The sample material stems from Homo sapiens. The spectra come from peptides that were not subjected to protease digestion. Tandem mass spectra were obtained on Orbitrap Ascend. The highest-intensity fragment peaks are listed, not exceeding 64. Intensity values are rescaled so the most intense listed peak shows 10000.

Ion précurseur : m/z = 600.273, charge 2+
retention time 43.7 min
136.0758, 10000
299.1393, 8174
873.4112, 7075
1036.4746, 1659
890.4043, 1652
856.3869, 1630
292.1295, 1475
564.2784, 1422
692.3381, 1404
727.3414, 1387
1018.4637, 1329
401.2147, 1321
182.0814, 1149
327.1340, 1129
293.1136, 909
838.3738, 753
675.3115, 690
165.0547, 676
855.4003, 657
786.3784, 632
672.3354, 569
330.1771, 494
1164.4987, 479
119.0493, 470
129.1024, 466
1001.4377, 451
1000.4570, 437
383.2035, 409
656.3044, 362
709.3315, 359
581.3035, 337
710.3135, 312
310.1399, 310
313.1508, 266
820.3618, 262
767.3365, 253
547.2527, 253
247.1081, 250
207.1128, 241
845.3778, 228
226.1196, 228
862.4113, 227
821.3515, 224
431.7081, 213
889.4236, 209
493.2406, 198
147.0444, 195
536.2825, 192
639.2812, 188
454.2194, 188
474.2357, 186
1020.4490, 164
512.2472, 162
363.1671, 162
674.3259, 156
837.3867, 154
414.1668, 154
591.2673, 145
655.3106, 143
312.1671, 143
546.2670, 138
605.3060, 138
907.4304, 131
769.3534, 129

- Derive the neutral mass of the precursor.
  Taking the proton mass 1.00728 off the m/z and then multiplying by 2 gives 1198.531 Da.

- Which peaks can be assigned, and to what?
  182.0814 = y(1), 310.1399 = y(2), 672.3354 = y(5), 786.3784 = y(6), 873.4112 = y(7), 1036.4746 = y(8), 327.1340 = b(2), 414.1668 = b(3), 656.3044 = b(5), 727.3414 = b(6), 890.4043 = b(7), 1018.4637 = b(8), 292.1295 = y(2)-H2O, 293.1136 = y(2)-NH3, 655.3106 = y(5)-NH3, 769.3534 = y(6)-NH3, 855.4003 = y(7)-H2O, 856.3869 = y(7)-NH3, 639.2812 = b(5)-NH3, 709.3315 = b(6)-H2O, 710.3135 = b(6)-NH3, 1000.4570 = b(8)-H2O, 1001.4377 = b(8)-NH3, 299.1393 = a(2), 862.4113 = a(7), 591.2673 = p-H2O++, 312.1671 = internal SNK-H2O, 330.1771 = internal SNK, 363.1671 = internal AYQ, 401.2147 = internal SNKA, 493.2406 = internal YSNK, 136.0758 = Y immonium

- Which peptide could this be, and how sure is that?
  YYSNKAYQY, 99%

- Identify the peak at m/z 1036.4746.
  m/z 1036.4746, ion y(8), the last 8 residues (YSNKAYQY), charge 1+.

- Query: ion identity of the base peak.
  m/z 136.0758 = Y immonium; the immonium ion of tyrosine.